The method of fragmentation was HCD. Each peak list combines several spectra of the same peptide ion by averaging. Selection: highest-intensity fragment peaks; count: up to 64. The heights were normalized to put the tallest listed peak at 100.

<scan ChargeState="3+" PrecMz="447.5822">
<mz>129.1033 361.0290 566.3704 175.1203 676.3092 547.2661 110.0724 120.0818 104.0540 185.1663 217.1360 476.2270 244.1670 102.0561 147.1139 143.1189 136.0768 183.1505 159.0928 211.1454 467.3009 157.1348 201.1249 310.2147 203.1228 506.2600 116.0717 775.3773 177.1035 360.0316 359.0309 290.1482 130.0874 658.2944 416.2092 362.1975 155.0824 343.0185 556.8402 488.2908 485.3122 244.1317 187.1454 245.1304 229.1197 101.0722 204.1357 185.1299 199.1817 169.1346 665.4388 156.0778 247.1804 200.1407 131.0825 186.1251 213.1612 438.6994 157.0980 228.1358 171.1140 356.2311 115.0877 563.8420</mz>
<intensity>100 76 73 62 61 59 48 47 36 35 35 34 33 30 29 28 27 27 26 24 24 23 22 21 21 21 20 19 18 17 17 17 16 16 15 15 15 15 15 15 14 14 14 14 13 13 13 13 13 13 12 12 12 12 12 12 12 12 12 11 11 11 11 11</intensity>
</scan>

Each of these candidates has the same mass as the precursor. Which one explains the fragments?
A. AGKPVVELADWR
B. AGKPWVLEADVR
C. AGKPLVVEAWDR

It is C, AGKPLVVEAWDR. Matched b and y ions: 3 for A, 1 for B and 9 for C.

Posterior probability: 0.99
Peak annotations: 566.37: b6, 175.12: y1, 676.31: y5, 547.27: y4, 120.08: b3-H2O++, 476.23: y3, 102.06: imm. E, 159.09: imm. W, 467.30: b5, 310.21: int PLV, 775.38: y6, 290.15: y2, 658.29: y5-H2O, 362.20: y9+++, 101.07: a2, 665.44: b7